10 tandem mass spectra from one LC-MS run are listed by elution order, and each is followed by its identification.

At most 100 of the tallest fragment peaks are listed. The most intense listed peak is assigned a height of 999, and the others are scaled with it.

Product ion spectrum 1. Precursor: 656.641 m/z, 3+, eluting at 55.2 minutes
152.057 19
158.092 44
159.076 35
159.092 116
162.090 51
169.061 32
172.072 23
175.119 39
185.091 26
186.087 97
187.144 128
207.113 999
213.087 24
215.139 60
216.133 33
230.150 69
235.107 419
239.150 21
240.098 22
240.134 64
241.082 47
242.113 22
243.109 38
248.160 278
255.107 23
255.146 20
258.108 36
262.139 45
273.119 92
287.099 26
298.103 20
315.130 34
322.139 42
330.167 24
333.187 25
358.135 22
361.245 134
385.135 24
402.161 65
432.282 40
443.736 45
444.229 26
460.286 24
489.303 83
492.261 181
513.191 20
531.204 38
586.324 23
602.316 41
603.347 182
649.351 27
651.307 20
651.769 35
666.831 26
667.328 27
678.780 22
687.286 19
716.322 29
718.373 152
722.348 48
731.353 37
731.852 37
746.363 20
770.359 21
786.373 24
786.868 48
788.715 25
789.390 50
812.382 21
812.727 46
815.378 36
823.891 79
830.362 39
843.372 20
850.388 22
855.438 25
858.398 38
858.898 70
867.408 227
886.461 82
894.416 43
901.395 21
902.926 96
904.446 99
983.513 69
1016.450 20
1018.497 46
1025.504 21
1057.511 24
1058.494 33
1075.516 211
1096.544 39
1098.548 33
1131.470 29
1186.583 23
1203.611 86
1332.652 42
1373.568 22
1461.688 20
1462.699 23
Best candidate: YASGQEEKGNWDNGALTK (0.99)
Fragment annotation: 158.092: GQ-CO internal; 159.076: AS internal; 159.092: imm. W; 172.072: GN internal; 186.087: GQ internal; 207.113: a2; 230.150: y2-H2O; 235.107: b2; 240.098: QE-H2O internal; 243.109: NGA internal; 248.160: y2; 255.107: SGQ-H2O internal; 258.108: QE internal; 273.119: SGQ internal; 287.099: DNG internal; 315.130: GQE internal; 322.139: b3; 358.135: DNGA internal; 361.245: y3; 402.161: SGQE internal; 432.282: y4; 489.303: y5; 586.324: y6-NH3; 603.347: y6; 666.831: y12++; 667.328: y12++ isotope; 718.373: y7; 722.348: y13-H2O++; 731.353: y13++; 731.852: y13++ isotope; 786.373: y14-H2O++; 786.868: y14-NH3++; 815.378: y15-NH3++; 823.891: y15++; 858.398: y16-H2O++; 858.898: y16-NH3++; 867.408: y16++; 894.416: y17-NH3++; 902.926: y17++; 904.446: y8; 1018.497: y9; 1057.511: y10-H2O; 1058.494: y10-NH3; 1075.516: y10; 1186.583: y11-NH3; 1203.611: y11; 1332.652: y12; 1461.688: y13; 1462.699: y13 isotope
Likely interfering peptide: TLDPPEAAANVSK, charge 2, m/z 656.84; its peaks: 215.139: b2; 330.167: b3; 886.461: y9; 983.513: y10; 1098.548: y11

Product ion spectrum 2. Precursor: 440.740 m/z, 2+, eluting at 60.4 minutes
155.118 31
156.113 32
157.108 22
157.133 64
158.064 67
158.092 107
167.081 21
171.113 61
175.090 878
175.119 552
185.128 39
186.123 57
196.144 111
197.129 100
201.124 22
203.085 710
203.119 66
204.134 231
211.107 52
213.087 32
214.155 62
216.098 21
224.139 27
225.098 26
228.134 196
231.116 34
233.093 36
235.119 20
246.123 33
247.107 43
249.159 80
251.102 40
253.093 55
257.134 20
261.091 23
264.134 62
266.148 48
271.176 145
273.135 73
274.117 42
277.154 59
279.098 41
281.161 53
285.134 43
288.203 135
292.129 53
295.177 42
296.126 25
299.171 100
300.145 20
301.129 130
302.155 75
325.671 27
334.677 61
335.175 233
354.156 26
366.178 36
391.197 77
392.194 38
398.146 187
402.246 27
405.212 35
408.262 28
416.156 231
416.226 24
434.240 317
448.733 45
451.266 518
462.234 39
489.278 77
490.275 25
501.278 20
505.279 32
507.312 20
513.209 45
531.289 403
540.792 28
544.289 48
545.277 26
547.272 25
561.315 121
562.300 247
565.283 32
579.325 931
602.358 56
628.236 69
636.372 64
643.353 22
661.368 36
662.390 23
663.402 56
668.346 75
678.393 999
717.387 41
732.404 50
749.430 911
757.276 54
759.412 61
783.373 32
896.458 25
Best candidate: MAVQYLR (0.99)
Fragment annotation: 157.108: y1-H2O; 158.092: y1-NH3; 171.113: AV internal; 175.090: a2; 175.119: y1; 203.085: b2; 228.134: VQ internal; 249.159: YL-CO internal; 264.134: QY-CO internal; 271.176: y2-NH3; 277.154: YL internal; 288.203: y2; 292.129: QY internal; 299.171: AVQ internal; 302.155: b3; 391.197: VQY internal; 405.212: QYL internal; 434.240: y3-NH3; 451.266: y3; 462.234: AVQY internal; 561.315: y4-H2O; 562.300: y4-NH3; 579.325: y4; 661.368: y5-NH3; 678.393: y5; 732.404: y6-NH3; 749.430: y6
Likely interfering peptide: QIALLDHPSTAR, charge 3, m/z 441.25; its peaks: 531.289: y5; 668.346: y6; 783.373: y7; 896.458: y8

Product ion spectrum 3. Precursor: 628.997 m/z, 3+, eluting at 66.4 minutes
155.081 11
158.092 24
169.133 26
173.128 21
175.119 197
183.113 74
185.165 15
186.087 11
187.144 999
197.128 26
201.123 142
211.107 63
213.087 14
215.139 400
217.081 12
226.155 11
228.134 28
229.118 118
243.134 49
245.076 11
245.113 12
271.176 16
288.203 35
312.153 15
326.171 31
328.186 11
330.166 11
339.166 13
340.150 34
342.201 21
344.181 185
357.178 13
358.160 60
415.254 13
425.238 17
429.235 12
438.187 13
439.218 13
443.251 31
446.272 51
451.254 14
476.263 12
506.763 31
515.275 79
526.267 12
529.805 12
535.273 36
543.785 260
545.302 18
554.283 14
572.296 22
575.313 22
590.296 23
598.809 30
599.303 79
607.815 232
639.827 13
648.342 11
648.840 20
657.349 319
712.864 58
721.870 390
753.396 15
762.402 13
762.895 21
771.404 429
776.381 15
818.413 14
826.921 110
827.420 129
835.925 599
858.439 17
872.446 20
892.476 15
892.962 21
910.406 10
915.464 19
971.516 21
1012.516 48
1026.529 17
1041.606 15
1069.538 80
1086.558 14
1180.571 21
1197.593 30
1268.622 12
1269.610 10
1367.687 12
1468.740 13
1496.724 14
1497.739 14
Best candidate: TLEVEVQGPGSGRESALR (0.99)
Fragment annotation: 155.081: GP internal; 158.092: y1-NH3; 175.119: y1; 186.087: QG internal; 187.144: a2; 197.128: b2-H2O; 201.123: EV-CO internal; 211.107: EV-H2O internal; 215.139: b2; 217.081: ES internal; 228.134: VQ internal; 229.118: EV internal; 243.134: LE internal; 271.176: y2-NH3; 288.203: y2; 326.171: b3-H2O; 328.186: VEV internal; 339.166: EVQ-H2O internal; 340.150: EVE-H2O internal; 342.201: LEV internal; 344.181: b3; 357.178: EVQ internal; 358.160: EVE internal; 415.254: a4; 425.238: b4-H2O; 429.235: y8-H2O++; 443.251: b4; 446.272: y4; 506.763: y10-NH3++; 515.275: y10++; 535.273: y11-NH3++; 543.785: y11++; 554.283: b5-H2O; 572.296: b5; 575.313: y5; 598.809: y12-H2O++; 599.303: y12-NH3++; 607.815: y12++; 648.342: y13-H2O++; 648.840: y13-NH3++; 657.349: y13++; 712.864: y14-H2O++; 721.870: y14++; 762.402: y15-H2O++; 762.895: y15-NH3++; 771.404: y15++; 826.921: y16-H2O++; 827.420: y16-NH3++; 835.925: y16++; 858.439: y8-NH3; 892.476: y17++; 915.464: y9-NH3; 1012.516: y10-NH3; 1069.538: y11-NH3; 1086.558: y11; 1197.593: y12-NH3

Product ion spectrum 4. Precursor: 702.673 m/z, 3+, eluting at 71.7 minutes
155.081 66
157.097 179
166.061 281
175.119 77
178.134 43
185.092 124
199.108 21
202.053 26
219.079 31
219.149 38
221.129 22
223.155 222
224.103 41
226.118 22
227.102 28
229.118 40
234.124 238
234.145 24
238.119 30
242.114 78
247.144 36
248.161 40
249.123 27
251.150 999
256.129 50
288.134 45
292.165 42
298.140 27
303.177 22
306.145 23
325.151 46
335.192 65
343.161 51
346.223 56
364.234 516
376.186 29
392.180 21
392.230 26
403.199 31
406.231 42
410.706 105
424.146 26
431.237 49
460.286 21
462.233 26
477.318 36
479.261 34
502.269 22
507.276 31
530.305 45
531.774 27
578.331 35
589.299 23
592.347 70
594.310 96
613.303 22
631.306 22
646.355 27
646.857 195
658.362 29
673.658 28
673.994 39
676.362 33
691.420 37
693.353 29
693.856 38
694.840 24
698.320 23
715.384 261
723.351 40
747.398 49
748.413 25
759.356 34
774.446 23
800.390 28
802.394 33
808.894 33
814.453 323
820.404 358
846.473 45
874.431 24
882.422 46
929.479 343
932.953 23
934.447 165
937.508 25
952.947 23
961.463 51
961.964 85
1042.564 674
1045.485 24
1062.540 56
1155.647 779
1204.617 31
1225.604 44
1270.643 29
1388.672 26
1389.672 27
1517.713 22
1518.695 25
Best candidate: SPGTFVEYYKNPESTASTK (0.99)
Fragment annotation: 157.097: a2; 185.092: b2; 224.103: b3-H2O; 238.119: PGT-H2O internal; 242.114: b3; 248.161: y2; 256.129: PGT internal; 288.134: GTF-H2O internal; 306.145: GTF internal; 325.151: b4-H2O; 335.192: y3; 343.161: b4; 376.186: FVE internal; 392.180: VEY internal; 403.199: PGTF internal; 406.231: y4; 410.706: y8++; 502.269: PGTFV internal; 507.276: y5; 531.774: y10++; 589.299: b6; 594.310: y6; 613.303: y11++; 631.306: PGTFVE internal; 673.658: y18+++; 673.994: y18+++ isotope; 694.840: y12++; 723.351: y7; 759.356: y13++; 802.394: y8-H2O; 808.894: y14++; 820.404: y8; 882.422: y15++; 932.953: y16++; 934.447: y9; 952.947: y17-NH3++; 961.463: y17++; 961.964: y17++ isotope; 1062.540: y10; 1225.604: y11; 1388.672: y12; 1389.672: y12 isotope; 1517.713: y13
Likely interfering peptide: IHILDVGQVQQR, charge 2, m/z 703.40; its peaks: 175.119: y1; 251.150: b2; 303.177: y2; 364.234: b3; 431.237: y3; 477.318: b4; 530.305: y4; 592.347: b5; 658.362: y5; 715.384: y6; 814.453: y7; 929.479: y8; 1042.564: y9; 1155.647: y10

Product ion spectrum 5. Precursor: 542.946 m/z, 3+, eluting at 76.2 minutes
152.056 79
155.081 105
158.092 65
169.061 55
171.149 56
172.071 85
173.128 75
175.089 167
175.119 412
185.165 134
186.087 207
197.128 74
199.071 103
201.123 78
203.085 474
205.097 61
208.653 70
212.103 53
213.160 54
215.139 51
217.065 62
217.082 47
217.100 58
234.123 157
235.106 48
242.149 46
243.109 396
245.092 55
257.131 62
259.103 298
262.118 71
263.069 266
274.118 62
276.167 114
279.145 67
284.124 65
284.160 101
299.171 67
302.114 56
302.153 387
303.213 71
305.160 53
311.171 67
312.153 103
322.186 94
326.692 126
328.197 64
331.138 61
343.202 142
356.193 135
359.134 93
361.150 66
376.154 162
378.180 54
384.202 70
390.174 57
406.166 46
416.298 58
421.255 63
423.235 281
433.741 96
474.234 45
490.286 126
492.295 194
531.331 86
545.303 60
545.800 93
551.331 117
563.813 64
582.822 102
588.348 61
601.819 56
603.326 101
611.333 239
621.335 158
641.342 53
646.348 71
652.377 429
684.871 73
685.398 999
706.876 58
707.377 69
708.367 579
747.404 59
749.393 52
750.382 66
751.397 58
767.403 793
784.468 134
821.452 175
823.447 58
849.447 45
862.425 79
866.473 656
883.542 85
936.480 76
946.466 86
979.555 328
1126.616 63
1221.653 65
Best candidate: SGNFGGQLVDTKFTR (0.99)
Fragment annotation: 158.092: y1-NH3; 175.119: y1; 243.109: GGQ internal; 259.103: b3; 262.118: FGG internal; 276.167: y2; 299.171: GQL internal; 326.692: y5++; 356.193: GGQL internal; 384.202: y6++; 390.174: FGGQ internal; 423.235: y3; 433.741: y7++; 490.286: y8++; 545.303: y9-H2O++; 545.800: y9-NH3++; 551.331: y4; 582.822: y10++; 611.333: y11++; 652.377: y5; 684.871: y12++; 749.393: y6-H2O; 750.382: y6-NH3; 767.403: y6; 849.447: y7-NH3; 866.473: y7; 979.555: y8; 1221.653: y11

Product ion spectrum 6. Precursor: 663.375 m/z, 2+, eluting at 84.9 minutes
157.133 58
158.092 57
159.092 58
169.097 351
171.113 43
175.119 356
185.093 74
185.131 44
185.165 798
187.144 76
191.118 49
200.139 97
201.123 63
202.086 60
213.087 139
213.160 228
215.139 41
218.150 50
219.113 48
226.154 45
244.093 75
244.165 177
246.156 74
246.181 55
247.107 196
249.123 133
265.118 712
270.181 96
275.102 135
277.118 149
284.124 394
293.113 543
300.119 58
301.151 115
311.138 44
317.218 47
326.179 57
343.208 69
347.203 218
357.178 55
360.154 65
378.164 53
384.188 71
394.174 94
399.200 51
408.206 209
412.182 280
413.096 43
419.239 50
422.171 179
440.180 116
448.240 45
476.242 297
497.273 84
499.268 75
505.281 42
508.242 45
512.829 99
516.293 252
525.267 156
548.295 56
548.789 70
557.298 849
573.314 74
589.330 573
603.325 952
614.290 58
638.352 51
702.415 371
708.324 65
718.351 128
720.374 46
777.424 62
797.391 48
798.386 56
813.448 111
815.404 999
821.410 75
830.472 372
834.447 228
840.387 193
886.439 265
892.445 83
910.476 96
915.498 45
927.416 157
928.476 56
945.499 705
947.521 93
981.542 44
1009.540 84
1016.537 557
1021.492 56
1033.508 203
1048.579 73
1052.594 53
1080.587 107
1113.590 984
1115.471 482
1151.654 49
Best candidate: IVPADQLLETAR (0.99)
Fragment annotation: 158.092: y1-NH3; 175.119: y1; 185.165: a2; 213.160: b2; 246.156: y2; 284.124: PAD internal; 347.203: y3; 357.178: DQL internal; 412.182: PADQ internal; 476.242: y4; 525.267: PADQL internal; 548.295: y10-H2O++; 548.789: y10-NH3++; 557.298: y10++; 589.330: y5; 638.352: PADQLL internal; 702.415: y6; 813.448: y7-NH3; 830.472: y7; 928.476: y8-NH3; 945.499: y8; 1016.537: y9; 1052.594: a10; 1080.587: b10; 1113.590: y10
Likely interfering peptide: WDERPLLVAVK, charge 2, m/z 663.38; its peaks: 246.181: y2; 317.218: y3; 797.391: b6; 910.476: b7; 1009.540: b8

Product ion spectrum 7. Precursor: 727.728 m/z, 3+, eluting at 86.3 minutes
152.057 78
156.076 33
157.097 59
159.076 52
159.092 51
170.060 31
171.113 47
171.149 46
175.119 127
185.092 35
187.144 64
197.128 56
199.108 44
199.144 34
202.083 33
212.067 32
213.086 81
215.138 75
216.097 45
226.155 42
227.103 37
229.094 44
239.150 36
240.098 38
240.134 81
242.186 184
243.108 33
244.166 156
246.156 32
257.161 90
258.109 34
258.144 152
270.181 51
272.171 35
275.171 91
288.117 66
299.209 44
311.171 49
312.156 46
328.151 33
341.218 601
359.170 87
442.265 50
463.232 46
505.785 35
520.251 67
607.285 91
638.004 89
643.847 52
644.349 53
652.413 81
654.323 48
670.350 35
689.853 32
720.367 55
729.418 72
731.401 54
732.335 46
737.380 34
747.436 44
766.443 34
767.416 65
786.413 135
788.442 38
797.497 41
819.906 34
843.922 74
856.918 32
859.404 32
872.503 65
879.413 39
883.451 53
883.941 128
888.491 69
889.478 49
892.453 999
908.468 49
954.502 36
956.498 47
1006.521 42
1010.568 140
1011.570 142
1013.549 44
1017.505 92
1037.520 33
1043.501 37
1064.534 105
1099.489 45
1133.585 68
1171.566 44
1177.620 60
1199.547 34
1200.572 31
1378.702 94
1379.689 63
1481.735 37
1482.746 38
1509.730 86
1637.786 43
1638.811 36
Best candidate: VGLKPDVADRLPAELSGGMQK (0.99)
Fragment annotation: 157.097: b2; 202.083: SGG internal; 242.186: a3; 257.161: y2-H2O; 258.144: y2-NH3; 270.181: b3; 275.171: y2; 299.209: GLK internal; 312.156: PDV internal; 463.232: y4; 520.251: y5; 607.285: y6; 638.004: y18+++; 643.847: y12++; 644.349: y12++ isotope; 654.323: PDVADR internal; 720.367: y7; 731.401: b14++; 786.413: y15++; 843.922: y16++; 883.451: y17-H2O++; 883.941: y17-NH3++; 888.491: b18++; 892.453: y17++; 956.498: y18++; 1017.505: y10

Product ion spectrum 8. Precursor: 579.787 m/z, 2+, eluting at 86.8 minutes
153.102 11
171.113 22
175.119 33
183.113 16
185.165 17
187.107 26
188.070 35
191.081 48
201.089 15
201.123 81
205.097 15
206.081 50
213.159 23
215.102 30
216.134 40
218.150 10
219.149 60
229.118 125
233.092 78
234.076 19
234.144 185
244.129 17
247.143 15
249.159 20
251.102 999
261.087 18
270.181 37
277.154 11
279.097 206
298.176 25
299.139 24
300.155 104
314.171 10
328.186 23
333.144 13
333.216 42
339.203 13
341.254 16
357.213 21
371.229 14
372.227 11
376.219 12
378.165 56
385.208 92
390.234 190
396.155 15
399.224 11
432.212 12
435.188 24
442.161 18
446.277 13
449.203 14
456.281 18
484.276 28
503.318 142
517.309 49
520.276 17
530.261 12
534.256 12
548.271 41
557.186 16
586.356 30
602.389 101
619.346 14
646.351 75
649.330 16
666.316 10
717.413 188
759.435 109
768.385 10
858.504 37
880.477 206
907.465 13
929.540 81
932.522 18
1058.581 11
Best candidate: DYYDVLGVSK (0.99)
Fragment annotation: 171.113: LG internal; 185.165: VL-CO internal; 187.107: VS internal; 213.159: VL internal; 215.102: DV internal; 216.134: y2-H2O; 234.144: y2; 244.129: GVS internal; 251.102: a2; 261.087: b2-H2O; 270.181: VLG internal; 279.097: b2; 328.186: DVL internal; 333.216: y3; 357.213: LGVS internal; 372.227: y4-H2O; 378.165: YDV internal; 385.208: DVLG internal; 390.234: y4; 442.161: b3; 503.318: y5; 557.186: b4; 602.389: y6; 717.413: y7; 880.477: y8

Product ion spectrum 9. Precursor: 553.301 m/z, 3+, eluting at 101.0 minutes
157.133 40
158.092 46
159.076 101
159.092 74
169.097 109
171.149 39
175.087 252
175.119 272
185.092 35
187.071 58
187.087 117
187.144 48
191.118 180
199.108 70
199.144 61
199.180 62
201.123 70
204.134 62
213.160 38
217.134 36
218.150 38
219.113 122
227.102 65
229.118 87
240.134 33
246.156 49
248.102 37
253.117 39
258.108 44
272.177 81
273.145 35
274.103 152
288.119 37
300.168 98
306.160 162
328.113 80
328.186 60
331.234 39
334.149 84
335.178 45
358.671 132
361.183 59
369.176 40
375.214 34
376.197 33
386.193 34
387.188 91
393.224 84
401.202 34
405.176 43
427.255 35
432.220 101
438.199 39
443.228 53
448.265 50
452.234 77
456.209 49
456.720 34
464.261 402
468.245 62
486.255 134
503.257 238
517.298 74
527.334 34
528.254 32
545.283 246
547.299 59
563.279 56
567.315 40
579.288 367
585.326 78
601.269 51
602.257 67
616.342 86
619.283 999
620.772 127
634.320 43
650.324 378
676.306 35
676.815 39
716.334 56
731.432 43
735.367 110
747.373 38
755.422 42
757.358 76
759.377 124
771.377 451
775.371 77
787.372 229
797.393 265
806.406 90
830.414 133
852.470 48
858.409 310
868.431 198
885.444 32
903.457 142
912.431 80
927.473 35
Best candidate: SADLVVVAPATADLMGK (0.99)
Fragment annotation: 159.076: b2; 204.134: y2; 273.145: y5-H2O++; 274.103: b3; 335.178: y3; 369.176: b4-H2O; 387.188: b4; 443.228: y9-H2O++; 448.265: y4; 452.234: y9++; 468.245: b5-H2O; 486.255: b5; 545.283: y5-H2O; 547.299: parent-H2O+++; 563.279: y5; 567.315: b6-H2O; 585.326: b6; 634.320: y6; 735.367: y7; 755.422: b8; 806.406: y8; 852.470: b9; 885.444: y9-H2O; 903.457: y9
Likely interfering peptide: RFAEDPAAFADAFAR, charge 3, m/z 552.27; its peaks: 175.119: y1; 246.156: y2; 375.214: b3; 393.224: y3; 464.261: y4; 579.288: y5; 619.283: b5; 650.324: y6; 716.334: b6; 787.372: b7; 797.393: y7; 858.409: b8; 868.431: y8

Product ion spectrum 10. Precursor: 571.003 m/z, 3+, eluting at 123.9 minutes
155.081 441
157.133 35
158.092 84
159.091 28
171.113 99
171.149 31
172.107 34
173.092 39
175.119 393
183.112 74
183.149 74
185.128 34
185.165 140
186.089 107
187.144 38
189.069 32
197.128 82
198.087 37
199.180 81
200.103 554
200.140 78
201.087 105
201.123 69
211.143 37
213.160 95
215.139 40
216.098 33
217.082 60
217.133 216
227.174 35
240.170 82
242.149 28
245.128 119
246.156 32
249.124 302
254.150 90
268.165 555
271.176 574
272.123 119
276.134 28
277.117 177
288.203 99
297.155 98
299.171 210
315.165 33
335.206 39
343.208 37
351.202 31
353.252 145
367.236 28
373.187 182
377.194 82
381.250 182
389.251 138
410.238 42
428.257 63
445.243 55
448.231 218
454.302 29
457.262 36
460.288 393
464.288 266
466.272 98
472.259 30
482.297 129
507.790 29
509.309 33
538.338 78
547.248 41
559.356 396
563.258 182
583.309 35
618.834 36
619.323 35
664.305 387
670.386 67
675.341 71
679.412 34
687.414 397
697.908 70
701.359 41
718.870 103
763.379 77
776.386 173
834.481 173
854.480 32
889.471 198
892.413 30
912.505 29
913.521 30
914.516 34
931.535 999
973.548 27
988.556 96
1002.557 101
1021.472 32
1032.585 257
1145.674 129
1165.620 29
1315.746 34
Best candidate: AAGVPGLLTPFQVATLR (0.99)
Fragment annotation: 155.081: PG internal; 158.092: y1-NH3; 171.113: GL internal; 172.107: a3; 173.092: AT internal; 175.119: y1; 187.144: LT-CO internal; 197.128: VP internal; 199.180: LL-CO internal; 200.103: b3; 215.139: LT internal; 217.133: PF-CO internal; 227.174: LL internal; 245.128: PF internal; 254.150: GVP internal; 268.165: PGL internal; 271.176: y2-NH3; 276.134: FQ internal; 288.203: y2; 299.171: b4; 335.206: y6-H2O++; 367.236: VPGL internal; 373.187: PFQ internal; 381.250: PGLL internal; 389.251: y3; 457.262: y8-H2O++; 460.288: y4; 466.272: y8++; 472.259: PFQV internal; 482.297: PGLLT internal; 507.790: y9-H2O++; 559.356: y5; 670.386: y6-NH3; 679.412: b8; 687.414: y6; 697.908: y13-H2O++; 834.481: y7; 913.521: y8-H2O; 914.516: y8-NH3; 931.535: y8; 1032.585: y9; 1145.674: y10

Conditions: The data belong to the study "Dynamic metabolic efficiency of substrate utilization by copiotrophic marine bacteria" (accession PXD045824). The study's record names Alteromonas macleodii and Ruegeria pomeroyi DSS-3. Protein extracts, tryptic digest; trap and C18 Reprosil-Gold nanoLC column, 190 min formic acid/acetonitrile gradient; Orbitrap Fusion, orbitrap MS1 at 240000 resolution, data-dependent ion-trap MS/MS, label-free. Sample conditions: strain: DSS-3; material: cells; medium: glucose + acetate. The digestion used trypsin. Instrument | Orbitrap Fusion.